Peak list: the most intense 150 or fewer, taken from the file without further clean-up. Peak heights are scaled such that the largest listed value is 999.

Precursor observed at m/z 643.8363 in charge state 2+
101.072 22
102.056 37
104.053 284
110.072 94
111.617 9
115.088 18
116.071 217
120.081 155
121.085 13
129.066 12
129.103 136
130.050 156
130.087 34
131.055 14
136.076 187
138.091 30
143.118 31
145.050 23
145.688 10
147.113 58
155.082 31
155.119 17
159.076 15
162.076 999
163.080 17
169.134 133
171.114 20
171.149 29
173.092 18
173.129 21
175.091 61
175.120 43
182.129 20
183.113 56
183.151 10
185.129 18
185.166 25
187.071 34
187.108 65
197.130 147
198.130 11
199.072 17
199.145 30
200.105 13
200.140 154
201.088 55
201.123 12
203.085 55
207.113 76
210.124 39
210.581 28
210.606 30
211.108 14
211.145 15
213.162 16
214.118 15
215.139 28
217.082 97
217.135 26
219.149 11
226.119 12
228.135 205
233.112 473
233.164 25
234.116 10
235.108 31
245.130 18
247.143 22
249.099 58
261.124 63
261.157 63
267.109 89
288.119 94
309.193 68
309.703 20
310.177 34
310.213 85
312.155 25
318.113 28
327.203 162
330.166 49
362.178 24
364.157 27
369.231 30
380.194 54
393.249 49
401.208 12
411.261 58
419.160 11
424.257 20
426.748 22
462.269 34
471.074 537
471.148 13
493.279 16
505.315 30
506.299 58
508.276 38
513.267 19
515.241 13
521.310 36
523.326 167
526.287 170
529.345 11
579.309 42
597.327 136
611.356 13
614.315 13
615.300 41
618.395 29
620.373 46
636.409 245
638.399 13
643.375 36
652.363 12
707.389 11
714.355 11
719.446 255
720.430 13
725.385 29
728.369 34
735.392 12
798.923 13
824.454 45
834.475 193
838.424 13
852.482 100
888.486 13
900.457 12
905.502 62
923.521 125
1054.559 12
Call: QVVPVLTDAMAE[+14.0157]
Match confidence: 90%
Modified residues: methylation on E12
Elemental formula: C56H95N13O19S
Precursor error: -0.6 ppm
Bonds covered: 9 of 11
Organism: Bacillus subtilis
Neutral mass: 1285.658 Da
Stretches of unproven order: Q1-V2, T7-D8
Fragment ions: 162.076 is y(1)+; 233.112 is y(2)+; 364.157 is y(3)+; 228.135 is b(2)+; 327.203 is b(3)+; 424.257 is b(4)+; 523.326 is b(5)+; 636.409 is b(6)+; 852.482 is b(8)+; 923.521 is b(9)+; 1054.559 is b(10)+; 210.124 is b(2)-H2O+; 309.193 is b(3)-H2O+; 310.177 is b(3)-NH3+; 505.315 is b(5)-H2O+; 506.299 is b(5)-NH3+; 618.395 is b(6)-H2O+; 719.446 is b(7)-H2O+; 720.430 is b(7)-NH3+; 834.475 is b(8)-H2O+; 905.502 is b(9)-H2O+; 101.072 is a(1)+; 200.140 is a(2)+; 159.076 is internal-DA-CO; 169.134 is internal-VP-CO; 171.149 is internal-VV-CO; 175.091 is internal-AM-CO; 185.166 is internal-VL-CO; 187.071 is internal-DA; 197.130 is internal-VP; 199.072 is internal-TD-H2O; 199.145 is internal-VV; 203.085 is internal-AM; 213.162 is internal-VL; 215.139 is internal-LT; 217.082 is internal-TD; 288.119 is internal-TDA; 310.213 is internal-PVL; 312.155 is internal-LTD-H2O; 318.113 is internal-DAM; 330.166 is internal-LTD; 411.261 is internal-PVLT; 419.160 is internal-TDAM; 526.287 is internal-PVLTD; 597.327 is internal-PVLTDA; 104.053 is M immonium; 163.080 is y(1)+ isotope; 234.116 is y(2)+ isotope

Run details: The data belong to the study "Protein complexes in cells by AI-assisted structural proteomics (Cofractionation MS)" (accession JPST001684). The sample is from Bacillus subtilis subsp. subtilis str. 168. The study maps protein–protein interactions in Bacillus subtilis by combining in-cell crosslinking MS, co-fractionation MS and AlphaFold-Multimer structure prediction. In this co-fractionation dataset, lysates of cells crosslinked in vivo with DSSO and of untreated cells (three replicates each) were separated by size exclusion chromatography and fractions analysed by label-free LC-MS/MS to compare co-elution profiles. Conditions of this sample: strain: 168. The enzyme used for digestion was trypsin. The instrument in this experiment was Q Exactive.